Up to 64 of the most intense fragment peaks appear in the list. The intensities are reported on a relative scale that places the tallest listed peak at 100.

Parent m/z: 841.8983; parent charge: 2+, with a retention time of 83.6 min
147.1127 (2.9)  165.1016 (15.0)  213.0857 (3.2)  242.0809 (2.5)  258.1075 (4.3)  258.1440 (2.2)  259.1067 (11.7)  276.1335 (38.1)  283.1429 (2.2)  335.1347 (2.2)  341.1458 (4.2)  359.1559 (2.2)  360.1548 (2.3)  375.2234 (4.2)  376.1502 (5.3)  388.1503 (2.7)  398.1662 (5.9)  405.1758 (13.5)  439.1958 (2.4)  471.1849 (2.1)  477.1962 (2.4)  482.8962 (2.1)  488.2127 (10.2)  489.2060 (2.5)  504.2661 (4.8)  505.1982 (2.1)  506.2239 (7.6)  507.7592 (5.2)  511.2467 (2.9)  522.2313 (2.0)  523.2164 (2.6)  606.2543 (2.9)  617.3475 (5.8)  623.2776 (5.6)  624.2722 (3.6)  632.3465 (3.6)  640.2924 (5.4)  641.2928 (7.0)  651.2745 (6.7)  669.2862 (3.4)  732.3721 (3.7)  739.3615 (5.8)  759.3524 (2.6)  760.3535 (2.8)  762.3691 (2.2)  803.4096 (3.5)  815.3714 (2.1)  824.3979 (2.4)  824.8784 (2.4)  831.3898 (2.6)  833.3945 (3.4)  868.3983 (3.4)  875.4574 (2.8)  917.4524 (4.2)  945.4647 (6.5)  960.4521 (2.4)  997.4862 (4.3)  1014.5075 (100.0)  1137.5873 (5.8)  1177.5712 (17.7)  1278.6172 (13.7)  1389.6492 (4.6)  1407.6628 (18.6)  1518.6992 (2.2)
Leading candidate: FQETYPNADIEVEK [99%]
Modifications: none; Precursor error: -0.9 ppm; Bond coverage: 11 of 13; Order not shown by the fragments: F1-Q2, V12-E13
Peaks accounted for: y(1) = 147.1127; internal-QE = 258.1075; y(2)-H2O = 258.1440; b(2)-NH3 = 259.1067; b(2) = 276.1335; internal-QET-H2O = 341.1458; internal-QET = 359.1559; y(3) = 375.2234; b(3)-NH3 = 388.1503; internal-PNAD = 398.1662; b(3) = 405.1758; b(4)-H2O = 488.2127; y(4) = 504.2661; b(4) = 506.2239; y(9)^2 = 507.7592; internal-PNADI = 511.2467; y(5) = 617.3475; internal-PNADIE = 640.2924; a(5) = 641.2928; b(5)-H2O = 651.2745; b(5) = 669.2862; y(6) = 732.3721; y(13)-H2O^2 = 759.3524; y(7) = 803.4096; y(8) = 917.4524; y(9)-NH3 = 997.4862; y(9) = 1014.5075; y(10) = 1177.5712; y(11) = 1278.6172

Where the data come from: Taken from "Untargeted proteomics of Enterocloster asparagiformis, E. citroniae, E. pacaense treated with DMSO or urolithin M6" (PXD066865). Experimental condition: material: cell lysate; treatment: vehicle (DMSO); time: 4 h. Peptides were generated by digestion with trypsin. The data come from Orbitrap Fusion.